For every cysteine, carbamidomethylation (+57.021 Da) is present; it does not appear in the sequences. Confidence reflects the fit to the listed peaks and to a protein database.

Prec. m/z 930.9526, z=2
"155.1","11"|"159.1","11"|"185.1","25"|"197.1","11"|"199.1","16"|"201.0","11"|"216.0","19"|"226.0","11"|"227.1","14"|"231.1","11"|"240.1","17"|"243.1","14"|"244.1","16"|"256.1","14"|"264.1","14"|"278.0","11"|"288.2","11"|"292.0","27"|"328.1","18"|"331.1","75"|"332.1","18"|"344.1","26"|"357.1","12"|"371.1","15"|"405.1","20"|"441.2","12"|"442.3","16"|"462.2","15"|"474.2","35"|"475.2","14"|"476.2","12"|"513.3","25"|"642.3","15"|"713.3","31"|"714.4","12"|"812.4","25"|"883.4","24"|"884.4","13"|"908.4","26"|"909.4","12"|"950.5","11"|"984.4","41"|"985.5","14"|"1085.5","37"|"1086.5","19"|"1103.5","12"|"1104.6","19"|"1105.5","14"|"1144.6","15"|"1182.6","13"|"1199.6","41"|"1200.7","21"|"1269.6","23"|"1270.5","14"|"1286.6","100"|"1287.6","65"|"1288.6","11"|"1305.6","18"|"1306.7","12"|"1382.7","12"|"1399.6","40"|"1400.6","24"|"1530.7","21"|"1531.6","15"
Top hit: AVCMLSNTTAVAEAWAR(+10.01) 0.99
Mods: a heavy SILAC label on R17
Mass error: +0.5 ppm
Share of listed intensity explained: 59%
Bond coverage: 14 of 16
Source protein: Tubulin alpha-1C chain (TUBA1C, Q9BQE3)
Protein's organism: Homo sapiens
Observed mass: 1859.891 Da
Order not shown by the fragments: A1-C3
Matched peaks: 159.1 imm. W; 185.1 y1; 256.1 y2; 331.1 b3; 442.3 y3; 462.2 b4; 513.3 y4; 642.3 y5; 713.3 y6; 714.4 y6 M+1; 812.4 y7; 883.4 y8; 884.4 y8 M+1; 984.4 y9; 985.5 y9 M+1; 1085.5 y10; 1086.5 y10 M+1; 1199.6 y11; 1200.7 y11 M+1; 1269.6 y12-NH3; 1270.5 y12-NH3 M+1; 1286.6 y12; 1287.6 y12 M+1; 1382.7 y13-NH3; 1399.6 y13; 1400.6 y13 M+1; 1530.7 y14; 1531.6 y14 M+1

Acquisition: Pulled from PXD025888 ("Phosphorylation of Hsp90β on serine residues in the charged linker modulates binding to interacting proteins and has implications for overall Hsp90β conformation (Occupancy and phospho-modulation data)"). This sample is of Homo sapiens origin. Instrument of acquisition: Orbitrap Fusion. Low-resolution MS/MS; allow 0.5 m/z on fragment masses.